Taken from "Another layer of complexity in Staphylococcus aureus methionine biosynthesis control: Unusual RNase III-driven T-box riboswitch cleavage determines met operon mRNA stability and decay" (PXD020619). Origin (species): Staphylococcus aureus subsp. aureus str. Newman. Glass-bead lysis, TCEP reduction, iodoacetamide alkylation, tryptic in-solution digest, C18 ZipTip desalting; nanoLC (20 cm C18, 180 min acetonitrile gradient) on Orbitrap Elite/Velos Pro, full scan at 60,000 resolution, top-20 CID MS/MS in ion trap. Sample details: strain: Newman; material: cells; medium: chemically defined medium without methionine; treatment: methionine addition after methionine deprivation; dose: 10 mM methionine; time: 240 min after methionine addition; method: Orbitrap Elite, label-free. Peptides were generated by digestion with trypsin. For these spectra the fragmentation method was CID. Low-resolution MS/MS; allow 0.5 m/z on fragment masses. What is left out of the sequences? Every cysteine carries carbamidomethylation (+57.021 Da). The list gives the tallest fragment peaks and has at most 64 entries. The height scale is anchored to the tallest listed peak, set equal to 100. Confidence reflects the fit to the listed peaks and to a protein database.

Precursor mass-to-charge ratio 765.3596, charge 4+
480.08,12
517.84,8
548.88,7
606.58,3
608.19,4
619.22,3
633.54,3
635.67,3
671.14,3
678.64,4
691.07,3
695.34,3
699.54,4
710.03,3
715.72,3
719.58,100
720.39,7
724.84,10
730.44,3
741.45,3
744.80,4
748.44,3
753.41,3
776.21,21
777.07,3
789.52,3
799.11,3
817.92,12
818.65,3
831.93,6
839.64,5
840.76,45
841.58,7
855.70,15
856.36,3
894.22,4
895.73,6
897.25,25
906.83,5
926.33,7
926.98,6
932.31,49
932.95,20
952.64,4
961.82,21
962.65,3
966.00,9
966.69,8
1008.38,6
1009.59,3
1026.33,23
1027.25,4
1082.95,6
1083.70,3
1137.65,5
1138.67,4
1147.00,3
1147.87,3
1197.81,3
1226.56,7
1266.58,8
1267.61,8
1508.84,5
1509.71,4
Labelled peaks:
608.19: b5
719.58: y12(2+)
776.21: y13(2+)
817.92: y21(3+)
840.76: y14(2+)
855.70: y22(3+)
897.25: y15(2+)
932.31: y24(3+)
961.82: y16(2+)
966.00: y25(3+)
1008.38: b9
1026.33: y17(2+)
1137.65: b10
1138.67: b10 isotope
1147.00: y19(2+)
1197.81: y20(2+)
1266.58: b11
1508.84: b13
1509.71: b13 isotope
First choice: YTN(deam)DLGTEIEEIEIPEDHLDRAEEAR - highly likely, 85%
Modified residues: deamidation on N3
Formula: C129H200N34O52
Residues the ladder does not order: N3-D4, E8-I9, P15-R26